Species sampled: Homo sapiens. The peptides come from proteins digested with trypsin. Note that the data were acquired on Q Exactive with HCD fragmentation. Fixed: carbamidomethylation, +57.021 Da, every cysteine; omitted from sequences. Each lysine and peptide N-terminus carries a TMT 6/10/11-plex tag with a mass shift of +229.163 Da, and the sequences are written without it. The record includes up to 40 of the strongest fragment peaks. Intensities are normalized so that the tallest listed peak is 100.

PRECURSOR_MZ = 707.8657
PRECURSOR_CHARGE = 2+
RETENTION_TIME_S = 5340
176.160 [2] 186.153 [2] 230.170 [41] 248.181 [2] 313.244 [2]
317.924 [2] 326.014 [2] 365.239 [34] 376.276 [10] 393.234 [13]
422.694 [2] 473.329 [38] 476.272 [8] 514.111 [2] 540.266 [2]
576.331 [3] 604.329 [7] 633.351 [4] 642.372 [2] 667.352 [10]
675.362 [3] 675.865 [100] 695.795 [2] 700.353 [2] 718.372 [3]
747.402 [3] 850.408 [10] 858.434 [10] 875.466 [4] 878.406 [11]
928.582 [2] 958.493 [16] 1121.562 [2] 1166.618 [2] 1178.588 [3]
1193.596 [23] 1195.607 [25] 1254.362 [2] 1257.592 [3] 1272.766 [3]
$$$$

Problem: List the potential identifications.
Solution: {"YM(+15.99)QNCPK": "99%"}

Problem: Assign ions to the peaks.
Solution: cleaved tag 230.170, a1 365.239, y1 376.276, b1 393.234, y2 473.329, b2-CH4SO 476.272, b2 540.266, b3-CH4SO 604.329, prec-CH4SO²⁺ 675.865, b4-CH4SO 718.372, y4 747.402, y5-NH3 858.434, y5 875.466, b5-CH4SO 878.406, y6-CH4SO 958.493